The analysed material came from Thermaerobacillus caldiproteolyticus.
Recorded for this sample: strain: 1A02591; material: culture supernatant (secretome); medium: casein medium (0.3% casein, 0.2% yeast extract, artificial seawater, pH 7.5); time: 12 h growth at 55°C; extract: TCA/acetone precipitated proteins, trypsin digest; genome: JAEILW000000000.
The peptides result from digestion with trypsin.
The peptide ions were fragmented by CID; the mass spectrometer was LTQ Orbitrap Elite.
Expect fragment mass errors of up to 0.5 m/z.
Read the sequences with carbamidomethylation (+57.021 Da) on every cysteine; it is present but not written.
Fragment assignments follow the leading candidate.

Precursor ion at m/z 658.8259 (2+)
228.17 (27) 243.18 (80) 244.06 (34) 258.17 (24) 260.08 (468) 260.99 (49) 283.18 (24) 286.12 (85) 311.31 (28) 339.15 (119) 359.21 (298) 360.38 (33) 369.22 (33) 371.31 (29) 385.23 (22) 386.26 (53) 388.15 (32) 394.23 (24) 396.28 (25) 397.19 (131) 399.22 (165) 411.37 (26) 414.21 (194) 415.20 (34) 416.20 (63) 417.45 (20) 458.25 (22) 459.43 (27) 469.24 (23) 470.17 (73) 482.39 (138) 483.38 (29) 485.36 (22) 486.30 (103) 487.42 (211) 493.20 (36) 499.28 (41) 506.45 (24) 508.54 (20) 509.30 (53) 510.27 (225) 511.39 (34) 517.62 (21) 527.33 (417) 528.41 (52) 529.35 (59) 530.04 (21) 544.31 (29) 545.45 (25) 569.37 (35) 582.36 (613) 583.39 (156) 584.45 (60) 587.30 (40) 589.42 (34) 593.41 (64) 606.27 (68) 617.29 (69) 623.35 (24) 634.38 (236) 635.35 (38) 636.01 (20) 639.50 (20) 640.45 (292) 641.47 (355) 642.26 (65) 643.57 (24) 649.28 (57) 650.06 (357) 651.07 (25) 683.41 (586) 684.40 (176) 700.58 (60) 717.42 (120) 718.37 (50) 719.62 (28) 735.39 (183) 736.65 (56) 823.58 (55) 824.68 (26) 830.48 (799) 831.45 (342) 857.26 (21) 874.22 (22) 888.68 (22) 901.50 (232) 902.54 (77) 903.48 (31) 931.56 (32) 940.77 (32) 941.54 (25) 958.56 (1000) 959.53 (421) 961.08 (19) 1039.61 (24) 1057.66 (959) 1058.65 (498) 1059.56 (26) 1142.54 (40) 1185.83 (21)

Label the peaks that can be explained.
b2-NH3+ 243.18 | b2+ 260.08 | b3+ 359.21 | b3+ 13C 360.38 | b4-NH3+ 399.22 | b4+ 416.20 | b5-H2O+ 469.24 | b5-NH3+ 470.17 | y3+ 485.36 | b5+ 487.42 | y4+ 582.36 | y4+ 13C 583.39 | b6-NH3+ 617.29 | b6+ 634.38 | b6+ 13C 635.35 | precursor-H2O++ 650.06 | y5+ 683.41 | y5+ 13C 684.40 | b7-H2O+ 717.42 | b7+ 735.39 | y6+ 830.48 | y6+ 13C 831.45 | y7+ 901.50 | y7+ 13C 902.54 | y8+ 958.56 | y8+ 13C 959.53 | y9-H2O+ 1039.61 | y9+ 1057.66 | y9+ 13C 1058.65 | b10+ 1142.54

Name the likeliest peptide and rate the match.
{"MQVGAFTPYFR": "99%"}

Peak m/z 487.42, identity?
m/z 487.42 is identified as b5+, representing the first 5 residues (MQVGA), charge 1+.

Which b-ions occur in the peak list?
b2, b3, b4, b5, b6, b7 and b10.

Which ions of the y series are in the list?
y3, y4, y5, y6, y7, y8 and y9.